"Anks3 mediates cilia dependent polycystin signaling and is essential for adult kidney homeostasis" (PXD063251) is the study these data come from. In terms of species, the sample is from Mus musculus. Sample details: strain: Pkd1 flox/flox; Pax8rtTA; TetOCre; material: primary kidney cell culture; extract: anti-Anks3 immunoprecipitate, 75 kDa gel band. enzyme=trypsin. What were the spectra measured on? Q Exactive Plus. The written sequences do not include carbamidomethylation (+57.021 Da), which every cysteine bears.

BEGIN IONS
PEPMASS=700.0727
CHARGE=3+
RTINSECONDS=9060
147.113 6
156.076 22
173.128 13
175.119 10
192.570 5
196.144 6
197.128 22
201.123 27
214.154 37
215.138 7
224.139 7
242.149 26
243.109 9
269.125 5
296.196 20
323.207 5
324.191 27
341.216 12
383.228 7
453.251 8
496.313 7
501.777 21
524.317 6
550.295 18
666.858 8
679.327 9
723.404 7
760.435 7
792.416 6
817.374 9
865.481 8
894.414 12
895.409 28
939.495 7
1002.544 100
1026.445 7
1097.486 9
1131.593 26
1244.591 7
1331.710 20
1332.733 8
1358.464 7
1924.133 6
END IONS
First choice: QLVLSLLSLEPAQRPPLSH (confident)
PTMs: none
Chemical formula: C95H160N26O27
Calculated monoisotopic mass: 2097.1946 Da
Precursor error: +0.8 ppm
Share of listed intensity explained: 61%
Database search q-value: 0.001
Measured neutral mass: 2097.196 Da
Termini: one end was not made by the enzyme
Residues the ladder does not order: Q1-L2, L4-L7, S8-L9, P11-R14, P16-L17
Assignments:
m/z 156.076: y1 +H
m/z 243.109: y2 +S
m/z 453.251: y4 +PL
m/z 550.295: y5 +P
m/z 1002.544: y9
m/z 501.777: y9^2
m/z 1131.593: y10 +E
m/z 1331.710: y12 +SL
m/z 242.149: b2 +QL
m/z 341.216: b3 +V
m/z 224.139: b2-H2O
m/z 323.207: b3-H2O
m/z 324.191: b3-NH3
m/z 214.154: a2
m/z 173.128: internal LS-CO
m/z 201.123: internal LS